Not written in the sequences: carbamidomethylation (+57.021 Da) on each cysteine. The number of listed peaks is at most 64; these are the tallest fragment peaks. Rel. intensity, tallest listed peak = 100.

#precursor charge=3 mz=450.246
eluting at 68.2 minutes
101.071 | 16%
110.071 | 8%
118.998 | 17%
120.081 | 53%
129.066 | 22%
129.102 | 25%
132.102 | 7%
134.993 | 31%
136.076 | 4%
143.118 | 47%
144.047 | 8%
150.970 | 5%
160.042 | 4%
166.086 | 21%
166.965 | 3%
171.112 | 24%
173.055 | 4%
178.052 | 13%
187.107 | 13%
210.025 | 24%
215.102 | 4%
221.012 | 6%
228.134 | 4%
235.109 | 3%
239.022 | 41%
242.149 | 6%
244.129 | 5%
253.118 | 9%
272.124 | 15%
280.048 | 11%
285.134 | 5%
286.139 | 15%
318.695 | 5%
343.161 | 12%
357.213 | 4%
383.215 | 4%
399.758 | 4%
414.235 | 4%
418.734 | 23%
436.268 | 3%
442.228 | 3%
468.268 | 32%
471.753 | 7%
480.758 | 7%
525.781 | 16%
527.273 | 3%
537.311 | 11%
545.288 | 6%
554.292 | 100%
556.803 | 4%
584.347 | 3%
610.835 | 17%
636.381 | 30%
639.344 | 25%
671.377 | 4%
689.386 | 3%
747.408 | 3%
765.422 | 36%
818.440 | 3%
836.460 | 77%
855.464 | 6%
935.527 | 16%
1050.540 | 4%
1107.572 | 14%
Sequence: AGLGDVAEVRKSF - 99%
Modified residues: none; Matched intensity: 71%; Backbone bonds with an ion: 11 of 12; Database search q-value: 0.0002; Source protein: Glycogen phosphorylase, brain form (PYGB, P11216); Measured neutral mass: 1347.716 Da; Residues whose order the peaks leave open: R10-K11
Annotation:
m/z 101.071: a2
m/z 120.081: imm(F)
m/z 129.066: b2
m/z 143.118: internal-GL-CO
m/z 166.086: y1
m/z 171.112: internal-GL
m/z 173.055: internal-GD
m/z 187.107: internal-DV-CO
m/z 215.102: internal-DV
m/z 228.134: internal-GLG
m/z 235.109: y2-H2O
m/z 242.149: b3
m/z 253.118: y2
m/z 272.124: internal-GDV
m/z 286.139: internal-LGD
m/z 318.695: y5(2+)
m/z 343.161: internal-GLGD
m/z 383.215: y6(2+)
m/z 418.734: y7(2+)
m/z 468.268: y8(2+)
m/z 525.781: y9(2+)
m/z 537.311: y4
m/z 545.288: y10-H2O(2+)
m/z 554.292: y10(2+)
m/z 610.835: y11(2+)
m/z 636.381: y5
m/z 639.344: y12(2+)
m/z 747.408: y6-H2O
m/z 765.422: y6
m/z 836.460: y7
m/z 935.527: y8
m/z 1107.572: y10

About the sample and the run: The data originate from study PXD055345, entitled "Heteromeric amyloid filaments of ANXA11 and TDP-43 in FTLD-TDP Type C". Species: Homo sapiens. Sarkosyl-insoluble filaments, HFIP disassembly, urea, reduction/alkylation, chymotrypsin digestion, STAGE-tip fractionation (5-60% MeCN), nanoLC C18, Q Exactive Plus, DDA top15. Experimental condition: material: prefrontal cortex, sarkosyl-insoluble filament extract; clinical group: FTLD-TDP type C; extract: sarkosyl-insoluble, chymotrypsin digest; fraction: 4. Peptides were produced with chymotrypsin as the protease. Tandem mass spectra were obtained on Q Exactive Plus by means of HCD fragmentation.